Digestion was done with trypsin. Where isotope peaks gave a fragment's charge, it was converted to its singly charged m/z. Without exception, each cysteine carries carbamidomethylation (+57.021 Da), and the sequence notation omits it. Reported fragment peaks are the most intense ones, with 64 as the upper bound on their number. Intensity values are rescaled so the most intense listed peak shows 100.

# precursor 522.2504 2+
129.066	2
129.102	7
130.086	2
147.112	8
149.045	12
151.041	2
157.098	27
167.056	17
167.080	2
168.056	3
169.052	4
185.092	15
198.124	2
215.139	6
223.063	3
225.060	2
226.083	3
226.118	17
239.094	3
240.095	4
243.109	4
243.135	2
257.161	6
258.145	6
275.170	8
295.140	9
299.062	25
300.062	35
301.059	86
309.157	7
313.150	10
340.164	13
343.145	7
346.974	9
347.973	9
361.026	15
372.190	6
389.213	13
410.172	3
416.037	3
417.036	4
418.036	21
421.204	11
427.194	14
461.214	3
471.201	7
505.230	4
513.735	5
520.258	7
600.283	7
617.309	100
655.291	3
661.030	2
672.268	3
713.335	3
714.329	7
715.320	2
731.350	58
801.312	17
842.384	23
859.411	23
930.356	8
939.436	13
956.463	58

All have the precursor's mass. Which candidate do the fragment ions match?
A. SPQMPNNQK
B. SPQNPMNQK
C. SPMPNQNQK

Candidate B. Count of matched b and y ions: 9 for A, 13 for B and 7 for C.

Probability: 0.99
Fragment ions: 129.102 y1-H2O; 130.086 y1-NH3; 147.112 y1; 157.098 a2; 167.080 b2-H2O; 185.092 b2; 198.124 int. PQ-CO; 226.118 int. PQ; 243.109 int. QN; 257.161 y2-H2O; 258.145 y2-NH3; 275.170 y2; 295.140 b3-H2O; 309.157 y5^2+; 313.150 b3; 340.164 int. PQN; 343.145 int. NPM; 372.190 y3-NH3; 389.213 y3; 410.172 b4-NH3; 427.194 b4; 471.201 int. QNPM; 513.735 parent-NH3^2+; 520.258 y4; 600.283 y5-NH3; 617.309 y5; 655.291 b6; 714.329 y6-NH3; 731.350 y6; 842.384 y7-NH3; 859.411 y7; 939.436 y8-NH3; 956.463 y8